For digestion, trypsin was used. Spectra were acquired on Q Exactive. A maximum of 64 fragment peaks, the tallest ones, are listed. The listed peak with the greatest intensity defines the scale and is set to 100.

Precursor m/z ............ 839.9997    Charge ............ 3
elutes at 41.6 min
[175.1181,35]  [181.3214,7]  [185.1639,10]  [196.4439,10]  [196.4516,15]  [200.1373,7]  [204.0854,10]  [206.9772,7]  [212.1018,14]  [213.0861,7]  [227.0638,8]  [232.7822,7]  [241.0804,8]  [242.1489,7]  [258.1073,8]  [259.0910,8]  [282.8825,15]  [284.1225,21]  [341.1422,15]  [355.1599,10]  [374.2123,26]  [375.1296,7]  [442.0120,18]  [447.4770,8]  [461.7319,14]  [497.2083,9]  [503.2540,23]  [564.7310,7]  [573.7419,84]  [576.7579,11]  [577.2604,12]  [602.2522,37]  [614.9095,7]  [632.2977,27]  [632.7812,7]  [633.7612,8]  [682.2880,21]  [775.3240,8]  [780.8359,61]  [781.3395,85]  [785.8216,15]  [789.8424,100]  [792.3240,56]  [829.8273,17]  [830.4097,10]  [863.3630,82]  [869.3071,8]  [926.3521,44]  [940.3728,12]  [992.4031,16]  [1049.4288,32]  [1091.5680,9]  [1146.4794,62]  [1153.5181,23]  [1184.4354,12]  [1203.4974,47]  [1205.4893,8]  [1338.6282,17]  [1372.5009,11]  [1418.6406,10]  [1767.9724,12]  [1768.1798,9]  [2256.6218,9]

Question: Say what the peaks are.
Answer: 175.1181 -> y1 | 212.1018 -> internal-PGG | 241.0804 -> b2-H2O | 258.1073 -> internal-QE | 259.0910 -> b2 | 284.1225 -> internal-EPG | 341.1422 -> internal-EPGG | 355.1599 -> internal-PGEA | 374.2123 -> y4 | 503.2540 -> y5 | 573.7419 -> y11(2+) | 602.2522 -> y12(2+) | 632.2977 -> y6 | 792.3240 -> y7 | 863.3630 -> y8 | 940.3728 -> b12 | 992.4031 -> y9 | 1049.4288 -> y10 | 1146.4794 -> y11 | 1184.4354 -> b14 | 1203.4974 -> y12 | 1372.5009 -> b16

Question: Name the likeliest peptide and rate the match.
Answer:
1. EEPGGGGGGGGQEDMGPGEAC[Carbamidomethyl]EEGAAR, almost certain

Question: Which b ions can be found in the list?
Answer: b2, b12, b14 and b16.